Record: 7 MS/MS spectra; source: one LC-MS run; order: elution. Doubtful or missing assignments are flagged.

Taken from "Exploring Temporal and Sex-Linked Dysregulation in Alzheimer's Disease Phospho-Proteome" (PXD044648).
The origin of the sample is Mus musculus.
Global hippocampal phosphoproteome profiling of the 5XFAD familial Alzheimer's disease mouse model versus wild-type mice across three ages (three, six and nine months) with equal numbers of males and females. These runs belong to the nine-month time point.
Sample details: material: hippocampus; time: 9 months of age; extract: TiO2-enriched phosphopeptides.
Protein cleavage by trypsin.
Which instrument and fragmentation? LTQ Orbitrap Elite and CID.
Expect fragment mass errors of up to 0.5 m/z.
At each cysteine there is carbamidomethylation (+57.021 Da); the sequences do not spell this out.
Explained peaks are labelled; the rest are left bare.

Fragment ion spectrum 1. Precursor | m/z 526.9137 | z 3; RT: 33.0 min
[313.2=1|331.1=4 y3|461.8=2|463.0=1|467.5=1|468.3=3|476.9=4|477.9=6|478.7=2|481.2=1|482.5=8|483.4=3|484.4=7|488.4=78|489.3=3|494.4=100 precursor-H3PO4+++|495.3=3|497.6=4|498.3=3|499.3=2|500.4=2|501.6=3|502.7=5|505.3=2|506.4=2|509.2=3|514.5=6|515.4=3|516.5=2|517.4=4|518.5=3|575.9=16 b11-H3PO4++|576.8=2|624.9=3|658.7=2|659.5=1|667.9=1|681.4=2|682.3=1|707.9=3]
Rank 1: RRPESAPAESS[+79.9663]PSK
Certainty: 80%
Close rivals: none of these [20%]

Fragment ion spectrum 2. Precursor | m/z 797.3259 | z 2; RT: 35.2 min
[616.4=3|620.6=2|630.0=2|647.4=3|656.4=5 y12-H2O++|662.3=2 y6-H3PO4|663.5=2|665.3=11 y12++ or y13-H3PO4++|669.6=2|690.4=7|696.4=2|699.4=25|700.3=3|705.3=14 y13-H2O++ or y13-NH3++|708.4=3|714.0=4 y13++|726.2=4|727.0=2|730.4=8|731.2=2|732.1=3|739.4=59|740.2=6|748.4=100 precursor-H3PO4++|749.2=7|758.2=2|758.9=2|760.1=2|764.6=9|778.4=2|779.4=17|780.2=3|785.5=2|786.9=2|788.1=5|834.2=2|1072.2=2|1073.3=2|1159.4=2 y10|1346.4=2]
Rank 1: S[+79.9663]PAVSPSKTS[+79.9663]EDTK
Certainty: 35%
Close rivals: S[+79.9663]PAVSPSKT[+79.9663]SEDTK [20%]; SPAVS[+79.9663]PSKTS[+79.9663]EDTK [15%]; S[+79.9663]PAVSPSKTSEDT[+79.9663]K [15%]; none of these [15%]
These differ only in where the modification sits.
Protein match: Beta-adducin (Add2, Q9QYB8)
Residues: 614-627

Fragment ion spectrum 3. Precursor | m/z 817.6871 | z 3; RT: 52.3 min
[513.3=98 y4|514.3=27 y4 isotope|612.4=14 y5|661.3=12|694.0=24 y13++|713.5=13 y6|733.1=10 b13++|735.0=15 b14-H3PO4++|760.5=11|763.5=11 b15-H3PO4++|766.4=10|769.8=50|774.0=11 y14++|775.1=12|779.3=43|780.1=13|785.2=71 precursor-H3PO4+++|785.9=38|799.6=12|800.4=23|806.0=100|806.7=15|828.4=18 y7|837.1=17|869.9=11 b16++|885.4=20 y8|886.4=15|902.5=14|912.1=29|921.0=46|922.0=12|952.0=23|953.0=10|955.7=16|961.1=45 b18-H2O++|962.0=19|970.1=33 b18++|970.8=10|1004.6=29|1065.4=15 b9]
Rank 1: S[+79.9663]VSESHTPCPSESTGDTVPLQR
Certainty: 30%
Close rivals: SVSESHT[+79.9663]PCPSESTGDTVPLQR [25%]; SVS[+79.9663]ESHTPCPSESTGDTVPLQR [20%]; SVSES[+79.9663]HTPCPSESTGDTVPLQR [15%]
These differ only in where the modification sits.
Protein match: TBC1 domain family member 22A (Tbc1d22a, Q8R5A6)
Residues: 142-163

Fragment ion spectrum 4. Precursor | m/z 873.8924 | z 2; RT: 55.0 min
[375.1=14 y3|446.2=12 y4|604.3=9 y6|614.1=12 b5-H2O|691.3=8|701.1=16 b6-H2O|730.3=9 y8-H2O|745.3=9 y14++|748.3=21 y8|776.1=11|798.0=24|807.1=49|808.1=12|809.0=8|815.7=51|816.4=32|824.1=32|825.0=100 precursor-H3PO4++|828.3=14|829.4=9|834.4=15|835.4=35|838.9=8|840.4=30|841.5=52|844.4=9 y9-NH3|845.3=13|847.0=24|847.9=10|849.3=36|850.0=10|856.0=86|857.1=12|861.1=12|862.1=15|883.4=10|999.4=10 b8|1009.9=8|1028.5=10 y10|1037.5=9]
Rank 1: EQLM[+15.9949]NSS[+79.9663]LGSGTASLR
Certainty: 85%
Close rivals: EQLM[+15.9949]NS[+79.9663]SLGSGTASLR [10%]
These differ only in where the modification sits.
Mods: oxidation on M4 and phosphorylation on S7
Elemental formula: C66H116N21O30PS
Calculated mass: 1745.7655 Da
Intensity explained: 27%
Backbone bonds with an ion: 6 of 15
Protein match: Disks large homolog 4 (Dlg4, Q62108)
Residues: 409-424

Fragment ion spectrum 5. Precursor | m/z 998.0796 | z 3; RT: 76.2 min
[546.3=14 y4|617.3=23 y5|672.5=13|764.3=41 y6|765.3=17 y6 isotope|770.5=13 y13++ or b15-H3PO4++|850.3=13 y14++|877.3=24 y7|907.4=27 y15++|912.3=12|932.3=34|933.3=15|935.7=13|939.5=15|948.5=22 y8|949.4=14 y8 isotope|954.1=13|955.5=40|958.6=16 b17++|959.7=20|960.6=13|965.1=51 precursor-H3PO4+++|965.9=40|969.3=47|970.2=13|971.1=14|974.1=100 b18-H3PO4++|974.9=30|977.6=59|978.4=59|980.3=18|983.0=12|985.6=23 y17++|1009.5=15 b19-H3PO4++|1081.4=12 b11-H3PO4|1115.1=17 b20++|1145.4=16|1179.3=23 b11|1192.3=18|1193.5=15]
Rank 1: QEPLGS[+79.9663]DSEGVNCLAYDEAIM[+15.9949]AQQDR
Certainty: 50%
Close rivals: QEPLGSDS[+79.9663]EGVNCLAYDEAIM[+15.9949]AQQDR [35%]
These differ only in where the modification sits.
Protein match: Ubiquitin thioesterase OTUB1 (Otub1, Q7TQI3)
Residues: 11-36

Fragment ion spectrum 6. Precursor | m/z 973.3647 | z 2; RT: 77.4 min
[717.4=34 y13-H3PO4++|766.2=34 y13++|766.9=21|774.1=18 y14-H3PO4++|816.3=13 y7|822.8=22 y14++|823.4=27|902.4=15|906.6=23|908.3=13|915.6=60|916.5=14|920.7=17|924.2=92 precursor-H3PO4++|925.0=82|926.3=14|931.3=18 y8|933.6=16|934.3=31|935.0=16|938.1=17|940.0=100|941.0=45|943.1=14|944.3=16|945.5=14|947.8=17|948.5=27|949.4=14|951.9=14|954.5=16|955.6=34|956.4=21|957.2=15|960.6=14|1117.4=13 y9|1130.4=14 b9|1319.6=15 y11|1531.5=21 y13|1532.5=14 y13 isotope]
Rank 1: WDLPDSDWDNDS[+79.9663]SSAR
Certainty: 35%
Close rivals: WDLPDSDWDNDSS[+79.9663]SAR [30%]; WDLPDSDWDNDSSS[+79.9663]AR [30%]
These differ only in where the modification sits.
Protein match: Spectrin beta chain (Sptbn2, Q68FG2)
Residues: 26-41

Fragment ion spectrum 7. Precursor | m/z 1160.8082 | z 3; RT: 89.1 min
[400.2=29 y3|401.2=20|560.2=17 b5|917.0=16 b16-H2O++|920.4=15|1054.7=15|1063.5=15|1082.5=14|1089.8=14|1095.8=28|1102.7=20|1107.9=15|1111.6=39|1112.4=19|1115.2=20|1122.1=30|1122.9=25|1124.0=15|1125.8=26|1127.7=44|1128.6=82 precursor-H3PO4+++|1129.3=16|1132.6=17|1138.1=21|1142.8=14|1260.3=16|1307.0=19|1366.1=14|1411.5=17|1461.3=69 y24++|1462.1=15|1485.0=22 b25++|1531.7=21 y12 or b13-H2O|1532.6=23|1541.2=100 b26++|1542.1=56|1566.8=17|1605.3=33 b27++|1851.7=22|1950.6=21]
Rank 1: TFTPLPEFEQDEDDGEVTEDS[+79.9663]DEDFIQPR
Certainty: 40%
Close rivals: TFTPLPEFEQDEDDGEVT[+79.9663]EDSDEDFIQPR [10%]; TFT[+79.9663]PLPEFEQDEDDGEVTEDSDEDFIQPR [5%]; none of these [45%]
These differ only in where the modification sits.